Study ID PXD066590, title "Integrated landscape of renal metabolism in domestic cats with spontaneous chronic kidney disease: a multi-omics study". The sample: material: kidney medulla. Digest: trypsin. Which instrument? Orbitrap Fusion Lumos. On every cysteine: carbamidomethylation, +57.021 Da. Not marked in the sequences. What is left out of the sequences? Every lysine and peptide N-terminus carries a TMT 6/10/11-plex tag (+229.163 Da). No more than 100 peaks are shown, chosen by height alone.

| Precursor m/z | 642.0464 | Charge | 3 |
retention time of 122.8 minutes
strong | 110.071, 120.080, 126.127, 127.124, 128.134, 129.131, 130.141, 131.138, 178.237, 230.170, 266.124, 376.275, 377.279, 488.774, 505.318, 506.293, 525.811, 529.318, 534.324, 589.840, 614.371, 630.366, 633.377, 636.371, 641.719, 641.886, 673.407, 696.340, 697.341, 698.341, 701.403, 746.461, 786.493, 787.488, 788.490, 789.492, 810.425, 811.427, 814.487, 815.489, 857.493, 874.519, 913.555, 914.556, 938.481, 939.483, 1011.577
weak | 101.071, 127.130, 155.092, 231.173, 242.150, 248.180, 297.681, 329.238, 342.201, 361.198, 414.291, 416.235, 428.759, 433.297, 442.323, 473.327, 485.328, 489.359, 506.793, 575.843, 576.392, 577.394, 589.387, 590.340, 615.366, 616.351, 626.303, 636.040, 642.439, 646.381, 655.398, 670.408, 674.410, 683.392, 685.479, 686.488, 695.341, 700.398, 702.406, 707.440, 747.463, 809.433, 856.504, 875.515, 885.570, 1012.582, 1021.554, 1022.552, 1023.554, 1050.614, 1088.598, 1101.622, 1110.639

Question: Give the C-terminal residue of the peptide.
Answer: K, that is, lysine.

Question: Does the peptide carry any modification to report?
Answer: No modifications to list.

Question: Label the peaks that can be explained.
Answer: 376.275 (y1+ +K); 505.318 (y2+ +E); 633.377 (y3+ +Q); 746.461 (y4+ +L); 874.519 (y5+ +Q); 1011.577 (y6+ +H); 506.293 (y6++); 1110.639 (y7+ +V); 416.235 (b2+ +GE); 529.318 (b3+ +L); 630.366 (b4+ +T); 701.403 (b5+ +A); 814.487 (b6+ +L); 913.555 (b7+ +V); 1050.614 (b8+ +H); 525.811 (b8++); 589.840 (b9++ +Q); 646.381 (b10++ +L); 615.366 (y3-H2O+); 616.351 (y3-NH3+); 856.504 (y5-H2O+); 857.493 (y5-NH3+); 428.759 (y5-H2O++); 683.392 (b5-H2O+); 673.407 (a5+); 786.493 (a6+); 636.040 (p-H2O+++); 636.371 (p-NH3+++); 242.150 (internal-QL); 266.124 (internal-HQ); 101.071 (immonium Q); 110.071 (immonium H); 230.170 (intact tag); 126.127 (reporter ion); 127.124 (reporter ion); 127.130 (reporter ion); 128.134 (reporter ion); 129.131 (reporter ion); 130.141 (reporter ion); 131.138 (reporter ion); 231.173 (intact tag isotope); 377.279 (y1+ isotope); 506.793 (y6++ isotope); 590.340 (b9++ isotope); 674.410 (a5+ isotope); 702.406 (b5+ isotope); 747.463 (y4+ isotope); 815.489 (b6+ isotope); 875.515 (y5+ isotope); 914.556 (b7+ isotope); 1012.582 (y6+ isotope)

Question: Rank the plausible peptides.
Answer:
1. GELTALVHQLQEK (confident, 99%)

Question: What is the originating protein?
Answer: Ribosome receptor lysine/proline rich domain-containing protein (KTN1, A0ABI7YP03), residues 325 to 337.